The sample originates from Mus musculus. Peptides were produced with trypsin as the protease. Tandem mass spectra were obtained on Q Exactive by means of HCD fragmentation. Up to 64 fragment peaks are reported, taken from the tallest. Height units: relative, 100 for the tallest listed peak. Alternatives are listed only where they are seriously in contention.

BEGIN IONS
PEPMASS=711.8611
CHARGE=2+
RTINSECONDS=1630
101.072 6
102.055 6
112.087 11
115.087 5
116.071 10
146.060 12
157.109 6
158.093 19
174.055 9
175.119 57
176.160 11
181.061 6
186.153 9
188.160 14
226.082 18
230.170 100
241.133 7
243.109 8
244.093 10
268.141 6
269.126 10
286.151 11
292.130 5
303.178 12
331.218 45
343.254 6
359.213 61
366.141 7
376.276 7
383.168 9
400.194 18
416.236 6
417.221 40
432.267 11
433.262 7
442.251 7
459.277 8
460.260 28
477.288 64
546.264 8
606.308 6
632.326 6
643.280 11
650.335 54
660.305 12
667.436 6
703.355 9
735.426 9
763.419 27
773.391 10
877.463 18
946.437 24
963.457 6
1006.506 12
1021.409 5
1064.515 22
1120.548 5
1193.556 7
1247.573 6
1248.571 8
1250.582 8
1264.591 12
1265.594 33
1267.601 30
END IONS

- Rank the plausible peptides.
  [+229.1629]-ETW[+3.9949]LNENQR, 90%

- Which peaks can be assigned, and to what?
  intact tag: 230.170
b1: 359.213
y1: 175.119
b3: 650.335
a1: 331.218
y3: 417.221
b2: 460.260
b4: 763.419
y7-NH3: 946.437
y8: 1064.515
y1-NH3: 158.093
y3-NH3: 400.194
b5: 877.463
int(NE-H2O): 226.082
y2: 303.178
y5: 660.305
b6: 1006.506
y2-NH3: 286.151
imm(R-NH3): 112.087
y5-NH3: 643.280
a2: 432.267
y6: 773.391
int(NE): 244.093
a4: 735.426
precursor-NH3(2+): 703.355
int(NQ): 243.109
y4: 546.264
b2-H2O: 442.251
b3-H2O: 632.326
y7: 963.457
y1-H2O: 157.109
imm(Q): 101.072
imm(E): 102.055
int(TW[+3.9949]): 292.130
b7: 1120.548

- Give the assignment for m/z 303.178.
  The ion y2 accounts for m/z 303.178: the last 2 residues (QR), charge 1+.

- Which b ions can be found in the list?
  b1, b2, b3, b4, b5, b6 and b7.

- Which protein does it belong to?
  Spectrin beta chain, erythrocytic (Sptb, P15508), residues 427 to 435.